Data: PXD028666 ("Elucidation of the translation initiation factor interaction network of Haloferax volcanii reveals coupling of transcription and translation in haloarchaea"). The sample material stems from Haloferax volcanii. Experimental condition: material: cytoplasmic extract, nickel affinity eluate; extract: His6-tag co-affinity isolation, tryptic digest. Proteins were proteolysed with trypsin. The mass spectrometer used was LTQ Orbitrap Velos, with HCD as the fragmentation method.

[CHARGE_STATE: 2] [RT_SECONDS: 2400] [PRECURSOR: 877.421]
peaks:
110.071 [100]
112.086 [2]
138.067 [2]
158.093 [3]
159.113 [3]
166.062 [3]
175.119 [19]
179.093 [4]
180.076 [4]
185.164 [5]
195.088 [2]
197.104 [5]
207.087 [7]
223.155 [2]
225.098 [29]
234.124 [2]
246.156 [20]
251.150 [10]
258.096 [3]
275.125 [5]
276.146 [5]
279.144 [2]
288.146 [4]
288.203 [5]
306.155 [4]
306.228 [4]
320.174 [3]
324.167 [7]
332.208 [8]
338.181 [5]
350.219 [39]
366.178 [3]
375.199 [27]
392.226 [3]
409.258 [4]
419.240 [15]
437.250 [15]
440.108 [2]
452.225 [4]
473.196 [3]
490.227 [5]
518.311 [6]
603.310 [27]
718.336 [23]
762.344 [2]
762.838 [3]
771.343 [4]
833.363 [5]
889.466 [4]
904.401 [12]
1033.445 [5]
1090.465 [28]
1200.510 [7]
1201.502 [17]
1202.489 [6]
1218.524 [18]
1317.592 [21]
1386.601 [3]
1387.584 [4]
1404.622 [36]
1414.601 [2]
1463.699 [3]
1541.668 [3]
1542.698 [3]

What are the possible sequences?
VLHSVQGEADDLDEAR (confidence 0.99)

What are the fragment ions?
Imm-H 110.071
Imm-R-17 112.086
y1-17 158.093
y1 175.119
a2 185.164
int. HS-28 197.104
int. HS-18 207.087
int. LH-28 223.155
int. HS 225.098
y2 246.156
int. LH 251.150
int. HSV-18 306.155
int. LHS-18 320.174
int. HSV 324.167
b3-18 332.208
int. LHS 338.181
b3 350.219
y3 375.199
a4 409.258
b4-18 419.240
b4 437.250
int. HSVQ 452.225
y4-17 473.196
y4 490.227
b5-18 518.311
y5 603.310
y6 718.336
y14-18^2 762.344
y14-17^2 762.838
y14^2 771.343
y7 833.363
y8 904.401
y9 1033.445
y10 1090.465
y11-18 1200.510
y11-17 1201.502
y11 1218.524
y12 1317.592
y13-18 1386.601
y13 1404.622

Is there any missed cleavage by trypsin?
There are none.